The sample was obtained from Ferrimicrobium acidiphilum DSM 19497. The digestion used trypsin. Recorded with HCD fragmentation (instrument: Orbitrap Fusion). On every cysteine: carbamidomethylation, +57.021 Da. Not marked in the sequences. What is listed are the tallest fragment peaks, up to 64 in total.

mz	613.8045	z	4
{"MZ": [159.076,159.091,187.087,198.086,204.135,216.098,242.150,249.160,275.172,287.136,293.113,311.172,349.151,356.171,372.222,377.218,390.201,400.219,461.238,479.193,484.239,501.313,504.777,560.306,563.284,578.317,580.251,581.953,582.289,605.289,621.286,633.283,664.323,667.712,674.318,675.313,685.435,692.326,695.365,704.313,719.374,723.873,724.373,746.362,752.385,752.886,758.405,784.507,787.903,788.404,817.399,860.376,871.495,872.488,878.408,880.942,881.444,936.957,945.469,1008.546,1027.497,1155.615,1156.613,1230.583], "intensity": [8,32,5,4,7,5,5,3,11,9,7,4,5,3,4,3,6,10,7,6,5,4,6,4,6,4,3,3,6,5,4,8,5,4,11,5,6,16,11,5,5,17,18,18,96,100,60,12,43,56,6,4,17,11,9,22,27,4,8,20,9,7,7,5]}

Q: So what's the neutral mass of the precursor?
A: (m/z − 1.00728) × 4 = 2451.189 Da.

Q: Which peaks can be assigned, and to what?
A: 752.886 y15²⁺+i, 752.385 y15²⁺, 758.405 y8, 788.404 y16²⁺+i, 787.903 y16²⁺, 159.091 imm. W, 881.444 y17²⁺+i, 880.942 y17²⁺, 1008.546 y10, 724.373 y14²⁺+i, 723.873 y14²⁺, 871.495 y9, 692.326 b7, 275.172 y3, 695.365 y13²⁺, 674.318 b7-H2O, 400.219 b5, 878.408 b8, 287.136 b4, 159.076 b2, 945.469 y18²⁺, 1156.613 y11+i, 461.238 y5, 204.135 y2, 1155.615 y11, 293.113 YE internal, 563.284 b6, 504.777 y10²⁺, 390.201 y4, 479.193 YEW internal, 187.087 y4-NH3²⁺, 349.151 AGGY internal, 484.239 PTVAD internal, 242.150 GAL internal, 216.098 b3, 578.317 y11²⁺, 372.222 a5, 198.086 b3-H2O, 560.306 y6, 936.957 y18-NH3²⁺, 356.171 AFH internal

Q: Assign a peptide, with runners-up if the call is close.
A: {"ASGALYEWAGGYAFHLPTVADAGK": "99%"}

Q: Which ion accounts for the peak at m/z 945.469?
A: Ion y18²⁺ is the peak at m/z 945.469: the last 18 residues (EWAGGYAFHLPTVADAGK), charge 2+.

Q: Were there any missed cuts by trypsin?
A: There are none.

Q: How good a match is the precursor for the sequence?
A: Calc. m/z 613.8038, error +1.2 ppm.

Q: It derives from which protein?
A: Uncharacterized protein (FEAC_09450, A0A0D8FVC6), residues 646 to 669.